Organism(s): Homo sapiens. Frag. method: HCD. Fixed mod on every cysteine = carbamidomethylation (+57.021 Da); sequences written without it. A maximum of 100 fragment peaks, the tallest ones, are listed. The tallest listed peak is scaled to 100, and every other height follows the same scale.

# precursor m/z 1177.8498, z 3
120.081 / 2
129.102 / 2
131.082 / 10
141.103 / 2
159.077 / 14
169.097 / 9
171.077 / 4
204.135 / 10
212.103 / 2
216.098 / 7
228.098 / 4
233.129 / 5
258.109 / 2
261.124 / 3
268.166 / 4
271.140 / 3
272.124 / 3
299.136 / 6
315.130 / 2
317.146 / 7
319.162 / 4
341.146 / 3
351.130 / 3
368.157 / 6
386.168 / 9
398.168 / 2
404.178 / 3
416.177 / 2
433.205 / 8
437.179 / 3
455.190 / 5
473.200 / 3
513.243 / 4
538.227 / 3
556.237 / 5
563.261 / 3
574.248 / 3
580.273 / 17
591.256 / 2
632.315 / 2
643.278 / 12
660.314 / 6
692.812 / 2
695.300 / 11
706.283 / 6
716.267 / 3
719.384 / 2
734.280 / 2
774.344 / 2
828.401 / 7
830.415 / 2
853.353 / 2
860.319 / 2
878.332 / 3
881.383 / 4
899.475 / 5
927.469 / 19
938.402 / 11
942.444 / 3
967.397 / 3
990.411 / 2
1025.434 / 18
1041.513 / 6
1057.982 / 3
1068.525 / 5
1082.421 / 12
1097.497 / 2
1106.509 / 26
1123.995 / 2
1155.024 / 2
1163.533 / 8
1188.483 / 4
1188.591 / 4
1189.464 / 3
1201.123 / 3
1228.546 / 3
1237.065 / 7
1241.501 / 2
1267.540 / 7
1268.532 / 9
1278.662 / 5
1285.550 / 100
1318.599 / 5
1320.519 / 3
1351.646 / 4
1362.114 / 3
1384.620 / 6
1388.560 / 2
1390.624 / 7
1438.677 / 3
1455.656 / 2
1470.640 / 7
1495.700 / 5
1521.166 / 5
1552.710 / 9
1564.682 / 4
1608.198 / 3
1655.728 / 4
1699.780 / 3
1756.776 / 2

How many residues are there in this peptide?
It has 33 residues.

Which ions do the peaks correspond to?
204.135 is y2 +GK | 319.162 is y3 +D | 433.205 is y4 +N | 580.273 is y5 +F | 695.300 is y6 +D | 881.383 is y7 +W | 938.402 is y8 +G | 1025.434 is y9 +S | 1285.550 is y11 +PY | 643.278 is y11 2+ | 1384.620 is y12 +V | 692.812 is y12 2+ | 1455.656 is y13 +A | 1552.710 is y14 +P | 1699.780 is y15 +F | 1057.982 is y19 2+ | 1106.509 is y20 2+ +P | 1163.533 is y21 2+ +N | 1237.065 is y22 2+ +F | 1318.599 is y23 2+ +Y | 1362.114 is y24 2+ +S | 1390.624 is y25 2+ +G | 1470.640 is y26 2+ +C | 1521.166 is y27 2+ +T | 1564.682 is y28 2+ +S | 1608.198 is y29 2+ +S | 159.077 is b2 +SA | 216.098 is b3 +G | 317.146 is b4 +T | 404.178 is b5 +S | 1320.519 is b13 | 990.411 is b19 2+ | 1123.995 is b22 2+ +PAV | 129.102 is y1-H2O | 416.177 is y4-NH3 | 1267.540 is y11-H2O | 1268.532 is y11-NH3 | 1097.497 is y20-H2O 2+ | 1155.024 is y21-NH3 2+ | 1228.546 is y22-NH3 2+ | 299.136 is b4-H2O | 386.168 is b5-H2O | 473.200 is b6-H2O | 574.248 is b7-H2O | 734.280 is b8-H2O | 878.332 is b10-H2O | 131.082 is a2 | 141.103 is internal PA-CO | 169.097 is internal PA | 212.103 is internal NP | 233.129 is internal PY-CO | 261.124 is internal PY | 268.166 is internal PAV | 398.168 is internal SYF | 455.190 is internal GSYF | 513.243 is internal PGSRD | 591.256 is internal PYSGW | 660.314 is internal PGSRDF | 706.283 is internal PYSGWD | 120.081 is Imm-F

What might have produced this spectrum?
SAGTSSTCGSYFNPGSRDFPAVPYSGWDFNDGK
Estimated confidence: confident, 99%

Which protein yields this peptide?
Pancreatic alpha-amylase (AMY2A, P04746), residues 123 to 155 (not unique: other genes encoding it, 4).

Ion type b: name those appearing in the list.
b2, b3, b4, b5, b13, b19 and b22.